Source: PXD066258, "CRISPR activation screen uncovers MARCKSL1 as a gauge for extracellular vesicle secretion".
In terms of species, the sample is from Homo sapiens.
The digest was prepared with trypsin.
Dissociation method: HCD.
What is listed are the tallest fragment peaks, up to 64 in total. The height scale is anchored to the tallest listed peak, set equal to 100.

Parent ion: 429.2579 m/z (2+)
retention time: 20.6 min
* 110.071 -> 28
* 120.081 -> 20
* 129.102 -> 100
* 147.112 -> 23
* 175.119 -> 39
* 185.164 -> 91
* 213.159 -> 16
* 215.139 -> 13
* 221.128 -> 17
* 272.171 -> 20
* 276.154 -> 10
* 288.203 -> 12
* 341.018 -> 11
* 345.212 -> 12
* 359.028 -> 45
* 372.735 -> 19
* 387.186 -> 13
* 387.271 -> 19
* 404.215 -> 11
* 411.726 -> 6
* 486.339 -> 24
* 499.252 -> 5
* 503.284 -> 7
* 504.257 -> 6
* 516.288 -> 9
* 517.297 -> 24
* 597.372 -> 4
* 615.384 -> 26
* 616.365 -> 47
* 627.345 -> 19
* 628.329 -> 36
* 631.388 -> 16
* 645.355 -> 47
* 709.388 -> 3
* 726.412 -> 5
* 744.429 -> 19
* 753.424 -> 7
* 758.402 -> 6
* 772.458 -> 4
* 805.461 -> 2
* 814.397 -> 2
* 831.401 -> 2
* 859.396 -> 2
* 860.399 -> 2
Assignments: 129.102 [y1-H2O], 147.112 [y1], 185.164 [a2], 213.159 [b2], 276.154 [y2], 387.186 [y3-NH3], 404.215 [y3], 499.252 [int QLQE], 517.297 [y4], 627.345 [y5-H2O], 628.329 [y5-NH3], 645.355 [y5], 726.412 [y6-H2O], 744.429 [y6]
ID: LVQLQEK (strong, 90%); alternatively IVQLQEK (very weak, 10%)
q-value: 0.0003
Order taken from the database: none